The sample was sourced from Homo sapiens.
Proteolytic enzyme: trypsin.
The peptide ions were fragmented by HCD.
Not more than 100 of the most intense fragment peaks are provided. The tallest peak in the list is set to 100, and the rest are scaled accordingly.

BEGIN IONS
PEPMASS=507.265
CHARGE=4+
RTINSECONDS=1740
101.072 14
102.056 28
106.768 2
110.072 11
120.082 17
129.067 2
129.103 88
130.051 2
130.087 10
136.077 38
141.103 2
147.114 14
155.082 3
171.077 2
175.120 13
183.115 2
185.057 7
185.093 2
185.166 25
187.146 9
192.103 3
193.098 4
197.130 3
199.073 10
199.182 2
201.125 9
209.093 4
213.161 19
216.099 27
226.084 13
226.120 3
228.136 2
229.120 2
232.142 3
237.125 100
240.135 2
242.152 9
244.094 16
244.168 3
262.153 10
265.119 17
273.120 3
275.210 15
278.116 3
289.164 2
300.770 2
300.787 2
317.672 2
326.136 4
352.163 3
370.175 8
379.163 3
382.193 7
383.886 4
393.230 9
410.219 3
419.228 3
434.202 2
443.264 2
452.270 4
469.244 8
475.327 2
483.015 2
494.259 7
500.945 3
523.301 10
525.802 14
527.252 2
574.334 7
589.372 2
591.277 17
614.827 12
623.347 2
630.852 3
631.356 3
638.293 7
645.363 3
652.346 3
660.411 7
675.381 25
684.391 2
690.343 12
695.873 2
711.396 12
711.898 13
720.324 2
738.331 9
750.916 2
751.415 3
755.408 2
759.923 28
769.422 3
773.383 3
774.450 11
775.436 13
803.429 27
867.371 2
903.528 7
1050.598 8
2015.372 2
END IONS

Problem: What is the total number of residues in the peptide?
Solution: Number of residues: 18.

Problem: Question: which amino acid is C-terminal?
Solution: Residue: lysine (K).

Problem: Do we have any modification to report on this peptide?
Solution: None to report.

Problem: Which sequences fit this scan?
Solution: TYNEPGSQVFKDANSIKK
Estimated probability: 99%

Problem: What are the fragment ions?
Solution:
mz,ion
101.072,imm(Q)
102.056,imm(E)
120.082,imm(F)
129.103,y_1-H2O+
130.087,y_1-NH3+
136.077,imm(Y)
147.114,y_1+
197.130,y_5+++
237.125,a_2+
265.119,b_2+
273.120,internal GSQ
275.210,y_2+
370.175,internal PGSQ
379.163,b_3+
443.264,y_8-H2O++
452.270,y_8++
469.244,internal PGSQV
475.327,y_4+
525.802,y_9++
589.372,y_5+
630.852,y_11-NH3++
631.356,y_11-NH3++ 13C
660.411,y_6+
711.396,y_13++
711.898,y_13++ 13C
750.916,y_14-H2O++
751.415,y_14-NH3++
759.923,y_14++
775.436,y_7+
903.528,y_8+
1050.598,y_9+

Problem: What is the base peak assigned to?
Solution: m/z: 237.125 | Ion: a_2+ | Description: the first 2 residues (TY), charge 1+, minus CO